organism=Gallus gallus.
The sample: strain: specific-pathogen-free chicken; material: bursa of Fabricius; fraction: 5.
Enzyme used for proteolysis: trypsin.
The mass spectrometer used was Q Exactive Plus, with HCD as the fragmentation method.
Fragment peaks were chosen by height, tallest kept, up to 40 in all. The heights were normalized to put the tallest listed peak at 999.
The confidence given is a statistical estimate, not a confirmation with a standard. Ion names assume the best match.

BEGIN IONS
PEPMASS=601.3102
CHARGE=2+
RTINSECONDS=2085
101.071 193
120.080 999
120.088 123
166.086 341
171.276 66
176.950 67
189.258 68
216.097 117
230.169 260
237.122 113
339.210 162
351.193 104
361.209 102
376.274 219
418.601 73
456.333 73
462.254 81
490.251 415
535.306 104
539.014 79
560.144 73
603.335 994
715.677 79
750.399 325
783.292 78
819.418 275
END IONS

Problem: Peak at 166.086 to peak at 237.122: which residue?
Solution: Taking the difference yields 71.036, in agreement with alanine (A), residue mass 71.037.

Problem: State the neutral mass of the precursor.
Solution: The value is 1200.606 Da, the product of (m/z − 1.00728) and 2.

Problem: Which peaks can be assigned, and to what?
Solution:
- y1 +F, 166.086
- y2 +A, 237.122
- b1 +(tmt)-M, 361.209
- b2 +E, 490.251
- b3 +L, 603.335
- b4 +F, 750.399
- b5-H2O, 819.418
- a2, 462.254
- int. SQ, 216.097
- Q immonium, 101.071
- F immonium, 120.080
- whole tag, 230.169

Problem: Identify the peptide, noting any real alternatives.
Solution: (tmt)-MELFSQAF
Confidence: 99%

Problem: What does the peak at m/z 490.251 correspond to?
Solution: m/z 490.251 represents b2, namely the first 2 residues (ME), charge 1+.

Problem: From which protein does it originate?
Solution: Nucleoside-triphosphatase, cancer-related (NTPCR, A0A8V0Y4I0), residues 130 to 137 (not unique: other genes encoding it, 2).

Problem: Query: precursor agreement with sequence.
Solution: By calculation the m/z is 601.3099, which means an error of +0.5 ppm.

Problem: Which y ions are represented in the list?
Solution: y1 and y2.